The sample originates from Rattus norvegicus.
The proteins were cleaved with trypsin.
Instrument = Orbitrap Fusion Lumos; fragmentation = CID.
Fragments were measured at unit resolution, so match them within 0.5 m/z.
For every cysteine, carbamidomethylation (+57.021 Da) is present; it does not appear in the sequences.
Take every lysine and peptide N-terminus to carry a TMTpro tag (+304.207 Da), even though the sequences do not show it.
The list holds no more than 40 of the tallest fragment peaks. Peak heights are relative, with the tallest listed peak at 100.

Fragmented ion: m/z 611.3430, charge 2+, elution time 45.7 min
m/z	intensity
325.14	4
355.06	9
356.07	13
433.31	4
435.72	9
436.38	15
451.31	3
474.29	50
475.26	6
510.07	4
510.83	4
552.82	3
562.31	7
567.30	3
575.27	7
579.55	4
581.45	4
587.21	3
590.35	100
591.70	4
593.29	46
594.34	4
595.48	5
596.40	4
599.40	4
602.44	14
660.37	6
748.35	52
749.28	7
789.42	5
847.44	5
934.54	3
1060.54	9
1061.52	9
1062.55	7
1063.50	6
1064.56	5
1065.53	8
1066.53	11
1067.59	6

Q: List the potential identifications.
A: QEADVSIR (very high)

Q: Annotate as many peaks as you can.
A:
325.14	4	unassigned
355.06	9	unassigned
356.07	13	unassigned
433.31	4	b1+
435.72	9	unassigned
436.38	15	unassigned
451.31	3	unassigned
474.29	50	y4+
475.26	6	y4+ iso1
510.07	4	unassigned
510.83	4	unassigned
552.82	3	unassigned
562.31	7	b2+
567.30	3	unassigned
575.27	7	unassigned
579.55	4	unassigned
581.45	4	unassigned
587.21	3	unassigned
590.35	100	unassigned
591.70	4	unassigned
593.29	46	unassigned
594.34	4	unassigned
595.48	5	unassigned
596.40	4	unassigned
599.40	4	unassigned
602.44	14	parent-H2O++
660.37	6	y6+
748.35	52	b4+
749.28	7	b4+ iso1
789.42	5	y7+
847.44	5	b5+
934.54	3	b6+
1060.54	9	unassigned
1061.52	9	unassigned
1062.55	7	unassigned
1063.50	6	unassigned
1064.56	5	unassigned
1065.53	8	unassigned
1066.53	11	unassigned
1067.59	6	unassigned

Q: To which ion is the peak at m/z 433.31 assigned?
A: m/z 433.31 is identified as b1+, representing the first residue (Q), charge 1+.